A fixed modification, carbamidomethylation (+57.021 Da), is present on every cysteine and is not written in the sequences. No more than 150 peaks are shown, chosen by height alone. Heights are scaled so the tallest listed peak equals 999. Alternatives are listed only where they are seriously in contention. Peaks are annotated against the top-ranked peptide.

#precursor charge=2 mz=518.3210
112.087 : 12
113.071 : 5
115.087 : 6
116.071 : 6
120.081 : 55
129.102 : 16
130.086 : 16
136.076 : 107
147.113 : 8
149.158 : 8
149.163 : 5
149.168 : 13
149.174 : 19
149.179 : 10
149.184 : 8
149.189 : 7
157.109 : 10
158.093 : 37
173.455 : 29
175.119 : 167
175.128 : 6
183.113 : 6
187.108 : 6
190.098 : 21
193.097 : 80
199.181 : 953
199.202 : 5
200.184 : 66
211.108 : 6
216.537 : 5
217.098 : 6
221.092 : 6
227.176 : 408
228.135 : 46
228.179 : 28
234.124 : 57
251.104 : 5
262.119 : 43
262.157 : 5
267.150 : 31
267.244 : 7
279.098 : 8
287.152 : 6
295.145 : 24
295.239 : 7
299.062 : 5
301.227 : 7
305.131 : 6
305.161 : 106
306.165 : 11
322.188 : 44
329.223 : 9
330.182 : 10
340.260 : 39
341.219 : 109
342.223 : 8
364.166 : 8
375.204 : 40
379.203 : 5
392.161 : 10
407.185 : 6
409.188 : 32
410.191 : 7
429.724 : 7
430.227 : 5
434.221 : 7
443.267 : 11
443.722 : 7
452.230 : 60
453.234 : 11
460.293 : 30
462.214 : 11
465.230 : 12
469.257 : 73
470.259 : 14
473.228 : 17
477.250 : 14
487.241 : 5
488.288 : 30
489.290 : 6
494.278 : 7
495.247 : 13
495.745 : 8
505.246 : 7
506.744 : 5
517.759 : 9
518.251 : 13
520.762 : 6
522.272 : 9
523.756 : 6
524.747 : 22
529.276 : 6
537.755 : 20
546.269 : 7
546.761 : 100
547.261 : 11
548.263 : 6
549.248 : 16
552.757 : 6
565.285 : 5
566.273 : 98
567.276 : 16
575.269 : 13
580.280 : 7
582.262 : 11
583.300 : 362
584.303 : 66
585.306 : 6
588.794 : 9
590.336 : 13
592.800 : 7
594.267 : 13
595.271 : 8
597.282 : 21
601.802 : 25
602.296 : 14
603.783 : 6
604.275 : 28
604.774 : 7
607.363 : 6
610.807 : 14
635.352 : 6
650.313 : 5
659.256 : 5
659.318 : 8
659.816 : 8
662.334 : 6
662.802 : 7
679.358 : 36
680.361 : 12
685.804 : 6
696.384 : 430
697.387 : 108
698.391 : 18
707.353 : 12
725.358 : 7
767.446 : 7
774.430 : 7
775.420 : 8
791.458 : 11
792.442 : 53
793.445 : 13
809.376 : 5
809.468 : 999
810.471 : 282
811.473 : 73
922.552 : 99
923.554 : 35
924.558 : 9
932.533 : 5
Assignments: 175.119 [y1], 322.188 [y2], 469.257 [y3], 583.300 [y4], 696.384 [y5], 809.468 [y6], 922.552 [y7], 227.176 [b2], 340.260 [b3], 157.109 [y1-H2O], 158.093 [y1-NH3], 305.161 [y2-NH3], 452.230 [y3-NH3], 565.285 [y4-H2O], 566.273 [y4-NH3], 679.358 [y5-NH3], 792.442 [y6-NH3], 199.181 [a2], 228.135 [int(LN)], 234.124 [int(NF-CO)], 262.119 [int(NF)], 267.150 [int(FF-CO)], 295.145 [int(FF)], 341.219 [int(LLN)], 375.204 [int(LNF)], 409.188 [int(NFF)], 488.288 [int(LLNF)], 522.272 [int(LNFF)], 112.087 [imm R-NH3], 120.081 [imm F], 200.184 [a2 13C], 228.179 [b2 13C], 306.165 [y2-NH3 13C], 342.223 [int(LLN) 13C], 410.191 [int(NFF) 13C], 453.234 [y3-NH3 13C], 470.259 [y3 13C], 489.290 [int(LLNF) 13C], 567.276 [y4-NH3 13C], 584.303 [y4 13C], 585.306 [y4 13C2], 680.361 [y5-NH3 13C], 697.387 [y5 13C], 698.391 [y5 13C2], 793.445 [y6-NH3 13C], 810.471 [y6 13C], 811.473 [y6 13C2], 923.554 [y7 13C], 924.558 [y7 13C2]
Call: LILLNFFR - 98%
Theoretical neutral mass: 1034.6277 Da
Cleavages seen: 7 of 7
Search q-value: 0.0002
Precursor neutral mass: 1034.627 Da
Residues whose order the peaks leave open: none

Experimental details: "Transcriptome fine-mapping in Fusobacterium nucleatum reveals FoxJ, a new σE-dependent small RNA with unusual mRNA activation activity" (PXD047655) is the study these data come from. Sample source (organism): Fusobacterium nucleatum subsp. nucleatum ATCC 23726. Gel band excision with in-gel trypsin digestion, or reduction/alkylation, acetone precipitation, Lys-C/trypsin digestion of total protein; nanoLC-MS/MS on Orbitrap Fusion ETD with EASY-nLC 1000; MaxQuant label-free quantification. The sample: strain: ATCC 23726; material: cells; genome: NZ_CP028109.1. Protease: trypsin. Setup: Orbitrap Fusion, HCD.